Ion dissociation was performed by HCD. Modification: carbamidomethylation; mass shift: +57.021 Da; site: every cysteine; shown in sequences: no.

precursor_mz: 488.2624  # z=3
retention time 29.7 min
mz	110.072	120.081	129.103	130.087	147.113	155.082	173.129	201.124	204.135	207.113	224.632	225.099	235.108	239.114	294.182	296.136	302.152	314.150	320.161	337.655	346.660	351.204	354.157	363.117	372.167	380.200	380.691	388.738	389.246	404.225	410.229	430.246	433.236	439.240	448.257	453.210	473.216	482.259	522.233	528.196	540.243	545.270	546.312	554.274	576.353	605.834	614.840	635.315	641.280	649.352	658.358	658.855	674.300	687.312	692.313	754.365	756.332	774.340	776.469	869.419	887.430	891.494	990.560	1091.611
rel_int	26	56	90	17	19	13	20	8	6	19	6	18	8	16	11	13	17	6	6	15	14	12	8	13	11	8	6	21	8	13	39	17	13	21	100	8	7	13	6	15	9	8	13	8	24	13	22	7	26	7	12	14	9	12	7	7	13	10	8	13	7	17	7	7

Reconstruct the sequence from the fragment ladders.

The precursor ion at m/z 488.2624 carries charge 3+, so its neutral mass is 1461.765 Da.

The y ions, taken from the C-terminus, build up from water plus a proton (19.018):
y1 147.113: +128.095 = K
y2 294.182: +147.069 = F
y3 351.204: +57.022 = G
y4 448.257: +97.053 = P
y5 576.353: +128.096 = K
y7 776.469: +200.116 = possibly L/I + S, or T + V (order not shown)
y8 891.494: +115.025 = D
y9 990.560: +99.066 = V
y10 1091.611: +101.051 = T
Going from the last y ion to the whole peptide (MH+): 371.16 = a gap (residues unknown)

b series | from N-terminus | start H+ (1.007):
b2 235.108: +234.101 = possibly A + Y, or F + S, or H + P (order not shown)
b3 372.167: +137.059 = H
b4 473.216: +101.049 = T
b6 687.312: +214.096 = possibly D + V (order not shown)
b7 774.340: +87.028 = S
b8 887.430: +113.090 = L/I

Result: [234.101 Da]HTVDSLKPGFK, incomplete where a mass is shown. Read L as L or I.

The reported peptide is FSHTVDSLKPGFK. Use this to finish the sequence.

- FS: calculated 234.100, observed 234.101
Calculated mass 1461.762 Da; observed 1461.765 Da.

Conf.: 99%
Fragment matches: 110.07 immonium H, 120.08 immonium F, 129.10 y_1-H2O, 130.09 y_1-NH3, 147.11 y_1, 155.08 internal-PG, 173.13 internal-TV-CO, 201.12 internal-TV, 207.11 a_2, 224.63 y_4++, 225.10 internal-SH, 235.11 b_2, 239.11 internal-HT, 294.18 y_2, 302.15 internal-PGF, 351.20 y_3, 354.16 b_3-H2O, 372.17 b_3, 388.74 y_7++, 410.23 y_11+++, 430.25 y_4-H2O, 439.24 y_12+++, 448.26 y_4, 453.21 internal-HTVD, 473.22 b_4, 482.26 precursor-H2O+++, 546.31 y_10++, 554.27 b_5-H2O, 576.35 y_5, 605.83 y_11-H2O++, 614.84 y_11++, 649.35 y_12-H2O++, 658.36 y_12++, 658.86 y_12++ isotope, 687.31 b_6, 756.33 b_7-H2O, 774.34 b_7, 776.47 y_7, 869.42 b_8-H2O, 887.43 b_8, 891.49 y_8, 990.56 y_9, 1091.61 y_10